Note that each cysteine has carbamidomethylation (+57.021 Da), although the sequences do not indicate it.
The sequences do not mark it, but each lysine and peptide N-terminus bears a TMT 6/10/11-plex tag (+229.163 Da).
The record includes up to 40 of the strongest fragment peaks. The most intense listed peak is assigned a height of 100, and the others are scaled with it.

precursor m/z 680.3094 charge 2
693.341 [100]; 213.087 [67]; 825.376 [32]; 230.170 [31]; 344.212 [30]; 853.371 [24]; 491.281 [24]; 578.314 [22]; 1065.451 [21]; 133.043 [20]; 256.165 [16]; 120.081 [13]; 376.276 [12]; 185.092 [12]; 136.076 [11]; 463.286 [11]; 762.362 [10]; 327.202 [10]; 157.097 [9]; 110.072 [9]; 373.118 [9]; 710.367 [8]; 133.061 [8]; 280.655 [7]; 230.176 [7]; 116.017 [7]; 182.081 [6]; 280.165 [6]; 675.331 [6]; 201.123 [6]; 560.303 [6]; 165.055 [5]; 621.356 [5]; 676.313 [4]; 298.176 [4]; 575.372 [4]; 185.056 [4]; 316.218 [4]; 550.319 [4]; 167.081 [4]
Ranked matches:
1. NFSDCPDIY, 99%
Modified residues: only the fixed ones; Molecular formula: C57[13C]4H87N12[15N]O20S; Calculated monoisotopic mass: 1358.6016 Da; Precursor mass error: +2.0 ppm; Share of listed intensity explained: 76%; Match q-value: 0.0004; Protein match: Oxysterol-binding protein-related protein 2 (OSBPL2, Q9H1P3); Position in protein: 472-480; Species: Homo sapiens; Neutral mass: 1358.604 Da; Stretches of unproven order: P6-D7
Marked peaks:
693.341 [100] [b(4)]; 213.087 [67] [PD internal]; 825.376 [32] [a(5)]; 230.170 [31] [tag ion]; 344.212 [30] [b(1)]; 853.371 [24] [b(5)]; 491.281 [24] [b(2)]; 578.314 [22] [b(3)]; 1065.451 [21] [b(7)]; 133.043 [20] [Imm-C(cam)]; 256.165 [16] [none]; 120.081 [13] [Imm-F]; 376.276 [12] [none]; 185.092 [12] [PD-CO internal]; 136.076 [11] [Imm-Y]; 463.286 [11] [a(2)]; 762.362 [10] [none]; 327.202 [10] [none]; 157.097 [9] [none]; 110.072 [9] [none]; 373.118 [9] [DCP internal]; 710.367 [8] [none]; 133.061 [8] [none]; 280.655 [7] [none]; 230.176 [7] [none]; 116.017 [7] [none]; 182.081 [6] [y(1)]; 280.165 [6] [none]; 675.331 [6] [b(4)-H2O]; 201.123 [6] [none]; 560.303 [6] [b(3)-H2O]; 165.055 [5] [none]; 621.356 [5] [none]; 676.313 [4] [b(4)-NH3]; 298.176 [4] [none]; 575.372 [4] [none]; 185.056 [4] [none]; 316.218 [4] [a(1)]; 550.319 [4] [a(3)]; 167.081 [4] [none]

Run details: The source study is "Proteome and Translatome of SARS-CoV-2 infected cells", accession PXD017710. Taxon: Homo sapiens. Conditions of this sample: run type: fraction series; material: cells; fraction: 2. The peptides come from proteins digested with trypsin. MS instrument: Q Exactive HF | fragmentation: HCD.